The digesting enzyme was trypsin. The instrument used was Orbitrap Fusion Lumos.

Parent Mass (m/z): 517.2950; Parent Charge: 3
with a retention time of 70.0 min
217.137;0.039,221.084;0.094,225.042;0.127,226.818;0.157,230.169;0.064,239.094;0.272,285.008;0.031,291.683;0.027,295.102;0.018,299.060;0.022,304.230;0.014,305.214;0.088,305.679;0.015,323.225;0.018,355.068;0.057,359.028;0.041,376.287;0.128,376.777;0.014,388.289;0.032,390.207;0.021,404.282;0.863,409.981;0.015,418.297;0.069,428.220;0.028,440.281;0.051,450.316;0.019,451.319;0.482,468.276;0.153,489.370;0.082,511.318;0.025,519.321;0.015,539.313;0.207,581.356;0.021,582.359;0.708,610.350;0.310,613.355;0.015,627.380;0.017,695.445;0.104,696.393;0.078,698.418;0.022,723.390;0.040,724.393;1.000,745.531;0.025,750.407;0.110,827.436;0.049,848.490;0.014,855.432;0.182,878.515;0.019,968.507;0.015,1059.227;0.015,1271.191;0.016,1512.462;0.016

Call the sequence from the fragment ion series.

The precursor at m/z 517.2950, charge 3+, has a neutral mass of 1548.863 Da.

y ions in order from the C-terminus, measured from water plus a proton (19.018):
y1 451.319: +432.301 = K(+304.21)
y2 582.359: +131.040 = M
y3 695.445: +113.086 = L/I
Gap from the last y ion to MH+: 854.43 = a gap, not read here

b ladder as read from the N-terminus, with a proton (1.007) as the base:
b1 468.276: +467.269 = Y with the terminal +304.21
b2 539.313: +71.037 = A
b3 610.350: +71.037 = A
b4 724.393: +114.043 = N
b5 855.432: +131.039 = M
Last b -> MH+ - H2O (whole peptide): 676.43 = a gap, not read here

Spectrum assigned to (+304.21)-YAANMLMK(+304.21) (calc. 1548.865 Da). Telling L from I takes more than these masses.

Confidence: 99%
Annotated peaks: 291.683 [y2++], 305.214 [intact tag], 440.281 [a1+], 451.319 [y1+], 468.276 [b1+], 511.318 [a2+], 539.313 [b2+], 582.359 [y2+], 610.350 [b3+], 695.445 [y3+], 696.393 [a4+], 724.393 [b4+], 827.436 [a5+], 855.432 [b5+]